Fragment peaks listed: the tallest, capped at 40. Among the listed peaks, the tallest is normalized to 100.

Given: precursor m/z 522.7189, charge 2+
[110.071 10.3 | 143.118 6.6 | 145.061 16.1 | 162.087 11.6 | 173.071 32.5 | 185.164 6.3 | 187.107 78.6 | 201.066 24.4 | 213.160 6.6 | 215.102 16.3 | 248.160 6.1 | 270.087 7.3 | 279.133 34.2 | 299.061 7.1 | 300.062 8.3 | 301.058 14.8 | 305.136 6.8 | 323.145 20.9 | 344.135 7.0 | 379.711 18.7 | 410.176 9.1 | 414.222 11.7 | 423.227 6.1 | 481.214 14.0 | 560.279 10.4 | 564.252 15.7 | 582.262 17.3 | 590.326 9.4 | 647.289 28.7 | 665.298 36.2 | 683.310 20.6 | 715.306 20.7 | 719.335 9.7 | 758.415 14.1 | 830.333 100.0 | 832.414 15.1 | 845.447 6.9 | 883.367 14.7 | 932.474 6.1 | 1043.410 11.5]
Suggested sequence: no reliable match
Measured neutral mass: 1043.423 Da

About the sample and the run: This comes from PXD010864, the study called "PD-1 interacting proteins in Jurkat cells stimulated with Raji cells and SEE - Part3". The sample is from Homo sapiens. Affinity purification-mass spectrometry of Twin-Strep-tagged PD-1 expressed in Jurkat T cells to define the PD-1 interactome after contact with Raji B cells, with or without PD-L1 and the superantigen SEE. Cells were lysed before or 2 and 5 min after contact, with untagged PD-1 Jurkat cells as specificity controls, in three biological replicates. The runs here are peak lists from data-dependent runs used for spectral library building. The sample: strain: Jurkat T cells with Raji B cells; material: cell lysate; extract: Strep-Tactin affinity purification of PD-1 complexes. Cleavage enzyme: trypsin. Note that the instrument was Orbitrap Fusion Lumos. The software merged each recognised isotope cluster into one peak at charge 1.